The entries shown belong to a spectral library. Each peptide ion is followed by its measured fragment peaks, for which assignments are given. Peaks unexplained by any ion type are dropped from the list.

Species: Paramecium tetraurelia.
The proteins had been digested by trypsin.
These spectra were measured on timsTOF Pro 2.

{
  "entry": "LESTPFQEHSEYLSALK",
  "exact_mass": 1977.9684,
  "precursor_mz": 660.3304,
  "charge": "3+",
  "data": [
  {"mz": 136.075, "intensity": 0.027, "annotation": "immonium Y"},
  {"mz": 147.112, "intensity": 0.076, "annotation": "y1"},
  {"mz": 189.086, "intensity": 0.024, "annotation": "int(ST)"},
  {"mz": 215.138, "intensity": 0.470, "annotation": "a2"},
  {"mz": 217.132, "intensity": 0.041, "annotation": "int(PF-CO)"},
  {"mz": 243.133, "intensity": 0.264, "annotation": "b2"},
  {"mz": 245.127, "intensity": 0.045, "annotation": "int(PF)"},
  {"mz": 260.196, "intensity": 0.074, "annotation": "y2"},
  {"mz": 312.154, "intensity": 0.040, "annotation": "b3-H2O"},
  {"mz": 330.164, "intensity": 0.027, "annotation": "b3"},
  {"mz": 331.232, "intensity": 0.046, "annotation": "y3"},
  {"mz": 373.183, "intensity": 0.071, "annotation": "int(PFQ)"},
  {"mz": 418.263, "intensity": 0.067, "annotation": "y4"},
  {"mz": 502.226, "intensity": 0.050, "annotation": "int(PFQE)"},
  {"mz": 531.345, "intensity": 0.022, "annotation": "y5"},
  {"mz": 694.408, "intensity": 0.041, "annotation": "y6"},
  {"mz": 823.451, "intensity": 0.032, "annotation": "y7"},
  {"mz": 910.485, "intensity": 0.169, "annotation": "y8"},
  {"mz": 1047.542, "intensity": 0.130, "annotation": "y9"},
  {"mz": 1176.584, "intensity": 0.079, "annotation": "y10"},
  {"mz": 1286.621, "intensity": 0.067, "annotation": "y11-H2O"},
  {"mz": 1304.643, "intensity": 0.123, "annotation": "y11"},
  {"mz": 1451.710, "intensity": 0.101, "annotation": "y12"},
  {"mz": 1530.748, "intensity": 0.102, "annotation": "y13-H2O"},
  {"mz": 1548.766, "intensity": 1.000, "annotation": "y13"},
  {"mz": 1649.807, "intensity": 0.090, "annotation": "y14"},
  {"mz": 1736.843, "intensity": 0.224, "annotation": "y15"},
  {"mz": 1847.881, "intensity": 0.070, "annotation": "y16-H2O"},
  {"mz": 1865.883, "intensity": 0.034, "annotation": "y16"}
]
}
ID confidence: firm, 99%

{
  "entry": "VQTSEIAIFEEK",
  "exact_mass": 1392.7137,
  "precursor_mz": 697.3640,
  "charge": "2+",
  "data": [
  {"mz": 120.080, "intensity": 0.222, "annotation": "immonium F"},
  {"mz": 129.102, "intensity": 0.116, "annotation": "y1-H2O"},
  {"mz": 147.112, "intensity": 0.223, "annotation": "y1"},
  {"mz": 211.106, "intensity": 0.214, "annotation": "b2-NH3"},
  {"mz": 228.134, "intensity": 0.462, "annotation": "b2"},
  {"mz": 312.152, "intensity": 0.092, "annotation": "b3-NH3"},
  {"mz": 527.242, "intensity": 0.100, "annotation": "b5-H2O"},
  {"mz": 552.265, "intensity": 0.332, "annotation": "y4"},
  {"mz": 736.386, "intensity": 0.157, "annotation": "y6"},
  {"mz": 849.457, "intensity": 0.111, "annotation": "y7"},
  {"mz": 1065.528, "intensity": 0.112, "annotation": "y9"},
  {"mz": 1149.551, "intensity": 0.117, "annotation": "y10-NH3"},
  {"mz": 1166.579, "intensity": 1.000, "annotation": "y10"}
]
}
ID confidence: firm, 99%